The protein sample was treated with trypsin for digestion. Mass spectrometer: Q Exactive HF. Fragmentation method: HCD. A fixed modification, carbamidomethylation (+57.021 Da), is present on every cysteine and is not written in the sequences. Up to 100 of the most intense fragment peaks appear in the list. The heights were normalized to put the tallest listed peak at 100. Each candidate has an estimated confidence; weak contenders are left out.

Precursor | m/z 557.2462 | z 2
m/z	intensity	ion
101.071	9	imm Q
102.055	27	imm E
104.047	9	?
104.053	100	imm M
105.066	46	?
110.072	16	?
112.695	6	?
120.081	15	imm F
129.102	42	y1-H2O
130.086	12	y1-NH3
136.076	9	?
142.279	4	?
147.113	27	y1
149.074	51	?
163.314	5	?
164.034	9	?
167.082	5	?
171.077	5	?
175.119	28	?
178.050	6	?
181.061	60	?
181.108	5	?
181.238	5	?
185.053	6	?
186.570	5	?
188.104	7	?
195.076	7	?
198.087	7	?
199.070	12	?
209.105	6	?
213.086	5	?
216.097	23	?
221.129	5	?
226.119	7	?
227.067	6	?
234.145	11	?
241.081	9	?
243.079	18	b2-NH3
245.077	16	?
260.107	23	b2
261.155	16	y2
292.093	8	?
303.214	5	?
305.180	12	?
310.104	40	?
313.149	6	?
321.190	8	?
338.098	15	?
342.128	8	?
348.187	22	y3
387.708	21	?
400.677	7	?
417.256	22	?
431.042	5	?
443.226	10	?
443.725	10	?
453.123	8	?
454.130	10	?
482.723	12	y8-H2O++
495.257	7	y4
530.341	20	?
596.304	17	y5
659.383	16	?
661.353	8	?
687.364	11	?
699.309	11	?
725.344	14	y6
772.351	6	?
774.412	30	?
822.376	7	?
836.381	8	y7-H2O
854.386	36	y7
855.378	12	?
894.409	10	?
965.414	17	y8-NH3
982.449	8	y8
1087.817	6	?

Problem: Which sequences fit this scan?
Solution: MQEETFSNK
Confidence in the match: very strong

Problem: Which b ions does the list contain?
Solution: b2.

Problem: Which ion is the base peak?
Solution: The ion observed at m/z 104.053 is imm M. It represents the immonium ion of methionine.

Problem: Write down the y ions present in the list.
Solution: y1, y2, y3, y4, y5, y6, y7 and y8.

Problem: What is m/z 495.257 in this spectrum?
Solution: That peak, m/z 495.257, is y4: the last 4 residues (FSNK), charge 1+.